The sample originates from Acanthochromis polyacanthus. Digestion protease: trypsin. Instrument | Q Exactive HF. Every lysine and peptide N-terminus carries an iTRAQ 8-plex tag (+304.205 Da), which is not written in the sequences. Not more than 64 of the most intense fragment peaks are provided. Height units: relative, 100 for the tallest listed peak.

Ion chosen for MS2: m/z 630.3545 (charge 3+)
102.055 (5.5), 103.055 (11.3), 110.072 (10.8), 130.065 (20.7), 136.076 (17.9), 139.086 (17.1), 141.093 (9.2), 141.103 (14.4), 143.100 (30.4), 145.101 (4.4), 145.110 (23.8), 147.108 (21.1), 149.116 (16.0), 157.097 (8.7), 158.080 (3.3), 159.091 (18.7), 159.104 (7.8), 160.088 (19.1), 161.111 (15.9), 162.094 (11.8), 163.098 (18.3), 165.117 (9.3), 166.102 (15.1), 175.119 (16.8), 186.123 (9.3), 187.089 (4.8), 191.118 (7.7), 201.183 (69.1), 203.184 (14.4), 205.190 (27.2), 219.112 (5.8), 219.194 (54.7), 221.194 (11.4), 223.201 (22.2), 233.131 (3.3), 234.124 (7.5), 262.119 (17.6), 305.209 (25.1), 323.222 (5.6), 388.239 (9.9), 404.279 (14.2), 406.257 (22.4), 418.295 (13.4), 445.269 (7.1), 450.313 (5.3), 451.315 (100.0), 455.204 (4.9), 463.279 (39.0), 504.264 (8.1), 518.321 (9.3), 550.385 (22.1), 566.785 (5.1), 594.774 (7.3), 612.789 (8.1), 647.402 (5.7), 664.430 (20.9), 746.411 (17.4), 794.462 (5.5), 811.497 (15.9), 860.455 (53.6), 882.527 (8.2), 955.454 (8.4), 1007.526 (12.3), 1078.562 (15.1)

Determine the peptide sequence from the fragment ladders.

With a charge of 3+, the precursor at m/z 630.3545 amounts to 1888.042 Da as a neutral molecule.

y-ion ladder, read starting at the C-terminus, from H2O plus a proton (19.018):
y1 451.315: +432.297 = K(+304.21)
y2 550.385: +99.070 = V
y3 664.430: +114.045 = N
y4 811.497: +147.067 = F
y5 882.527: +71.030 = A
Taking the last y ion from MH+ leaves 1006.52 = residues not identified by this step

b ions read from the N-terminal end; the starting point is a proton (1.007):
b1 406.257: +405.250 = T with the terminal +304.21
b2 463.279: +57.022 = G
b4 746.411: +283.132 = a gap (could be P + W, in either order)
b5 860.455: +114.044 = N
b6 1007.526: +147.071 = F
b7 1078.562: +71.036 = A

From these steps alone: TG[283.132 Da]NFAFNVK.

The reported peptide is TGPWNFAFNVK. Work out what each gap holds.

PW weighs 283.132, for the gap of 283.132.
Whole peptide: calculated 1888.046 Da, measured 1888.042.

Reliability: very strong
Identified fragments:
mz,ion
451.315,y1
860.455,b5
463.279,b2
305.209,tag ion
406.257,b1
550.385,y2
664.430,y3
159.091,Imm-W
746.411,b4
811.497,y4
1078.562,b7
1007.526,b6
882.527,y5
445.269,b2-H2O
647.402,y3-NH3
794.462,y4-NH3
455.204,int(GPWN)